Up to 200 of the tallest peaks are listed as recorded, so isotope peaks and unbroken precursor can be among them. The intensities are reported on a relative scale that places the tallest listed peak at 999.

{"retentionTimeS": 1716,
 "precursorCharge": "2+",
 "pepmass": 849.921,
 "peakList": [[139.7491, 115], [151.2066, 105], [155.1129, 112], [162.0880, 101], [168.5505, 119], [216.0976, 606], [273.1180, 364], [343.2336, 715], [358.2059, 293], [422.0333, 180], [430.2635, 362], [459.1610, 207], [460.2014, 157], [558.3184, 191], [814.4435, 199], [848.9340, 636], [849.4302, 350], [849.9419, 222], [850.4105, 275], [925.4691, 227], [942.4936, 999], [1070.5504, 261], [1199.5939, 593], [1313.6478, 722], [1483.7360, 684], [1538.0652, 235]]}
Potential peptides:
1) SQGLNEQQQQQSPVK	confident
Mods: none
Share of listed intensity explained: 66%
Backbone bonds with an ion: 10 of 14
Protein: Uncharacterized protein C8orf88 (C8orf88, P0DMB2)
Location: 59-73
Species: Homo sapiens
Precursor neutral mass: 1697.827 Da
Order not fixed by the main ion series: S1-Q2, P13-K15
Annotated peaks:
b2 216.10
b3 273.12
y3 343.23
y4 430.26
y5 558.32
y7 814.44
y8-NH3 925.47
y8 942.49
y9 1070.55
y10 1199.59
y11 1313.65
y13 1483.74

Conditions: The sample analysed here came from Homo sapiens. The method of fragmentation was HCD.